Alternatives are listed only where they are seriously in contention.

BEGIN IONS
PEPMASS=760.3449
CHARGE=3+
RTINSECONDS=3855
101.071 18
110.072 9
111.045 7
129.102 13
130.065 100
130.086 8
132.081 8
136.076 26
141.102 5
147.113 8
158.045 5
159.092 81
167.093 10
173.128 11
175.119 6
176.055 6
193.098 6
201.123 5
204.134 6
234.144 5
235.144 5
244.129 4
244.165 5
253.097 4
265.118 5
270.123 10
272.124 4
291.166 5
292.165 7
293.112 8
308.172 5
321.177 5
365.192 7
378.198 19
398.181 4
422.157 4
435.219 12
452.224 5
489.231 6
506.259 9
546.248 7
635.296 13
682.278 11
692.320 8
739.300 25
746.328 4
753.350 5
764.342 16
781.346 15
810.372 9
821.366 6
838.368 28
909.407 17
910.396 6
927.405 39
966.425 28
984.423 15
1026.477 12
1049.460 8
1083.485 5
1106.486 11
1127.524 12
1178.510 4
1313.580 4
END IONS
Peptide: [+57.0215]-VAHSDDGVQWTVYEEQGSSK
Match probability: 50%
Other candidates: VAH[+57.0215]SDDGVQWTVYEEQGSSK [20%]
The peaks do not settle the modification site.
Assignments (best match):
* 147.113 = y1
* 234.144 = y2
* 321.177 = y3
* 378.198 = y4
* 506.259 = y5
* 635.296 = y6
* 764.342 = y7
* 927.405 = y8
* 1026.477 = y9
* 1127.524 = y10
* 365.192 = b3
* 452.224 = b4
* 682.278 = b6
* 739.300 = b7
* 838.368 = b8
* 966.425 = b9
* 130.086 = y1-NH3
* 489.231 = y5-NH3
* 746.328 = y7-H2O
* 129.102 = a1
* 810.372 = a8
* 173.128 = internal TV-CO
* 201.123 = internal TV
* 265.118 = internal YE-CO
* 272.124 = internal DGV
* 293.112 = internal YE
* 422.157 = internal YEE
* 101.071 = imm Q
* 110.072 = imm H
* 136.076 = imm Y
* 159.092 = imm W

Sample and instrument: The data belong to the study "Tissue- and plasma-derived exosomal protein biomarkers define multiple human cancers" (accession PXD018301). The study covers Homo sapiens and Mus musculus. The study profiles the proteome of exosomes and exomeres from cancer cell lines, tissue explants, plasma and other bodily fluids to find pan-exosome markers and cancer-specific exosomal protein biomarkers. Recorded for this sample: strain: Pan02 (pancreatic cancer cell line); material: exosomes from cell culture supernatant; extract: sequential ultracentrifugation, tryptic digest. The proteins had been digested by trypsin. Precursor fragmentation: HCD.